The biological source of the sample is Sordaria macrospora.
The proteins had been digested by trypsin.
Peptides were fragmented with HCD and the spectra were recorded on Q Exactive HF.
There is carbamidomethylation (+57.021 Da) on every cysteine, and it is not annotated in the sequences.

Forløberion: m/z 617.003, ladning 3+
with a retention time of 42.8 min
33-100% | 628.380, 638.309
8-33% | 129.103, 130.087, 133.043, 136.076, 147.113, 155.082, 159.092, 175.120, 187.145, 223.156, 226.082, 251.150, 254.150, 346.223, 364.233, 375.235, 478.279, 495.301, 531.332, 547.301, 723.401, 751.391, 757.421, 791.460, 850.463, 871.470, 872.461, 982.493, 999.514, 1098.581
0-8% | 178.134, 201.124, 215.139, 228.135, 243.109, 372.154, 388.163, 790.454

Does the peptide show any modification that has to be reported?
No, none.

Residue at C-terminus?
Arginine, written R.

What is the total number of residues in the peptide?
Its length is 16 residues.

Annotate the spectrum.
{"175.120": "y1", "375.235": "y3", "531.332": "y5", "628.380": "y6", "757.421": "y7", "871.470": "y8", "999.514": "y9", "1098.581": "y10", "251.150": "b2", "364.233": "b3", "478.279": "b4", "638.309": "b5", "751.391": "b6", "850.463": "b7", "982.493": "y9-NH3", "346.223": "b3-H2O", "223.156": "a2", "723.401": "a6", "155.082": "int. PG", "201.124": "int. LS", "228.135": "int. LN", "243.109": "int. QN", "254.150": "int. PGV", "372.154": "int. QNE", "388.163": "int. LNC", "133.043": "immonium C(cam)"}

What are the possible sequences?
  HILNCLVQNEPGVLSR 90%

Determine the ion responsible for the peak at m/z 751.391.
m/z 751.391 is due to b6, that is, the first 6 residues (HILNCL), charge 1+.

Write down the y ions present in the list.
y1, y3, y5, y6, y7, y8, y9 and y10.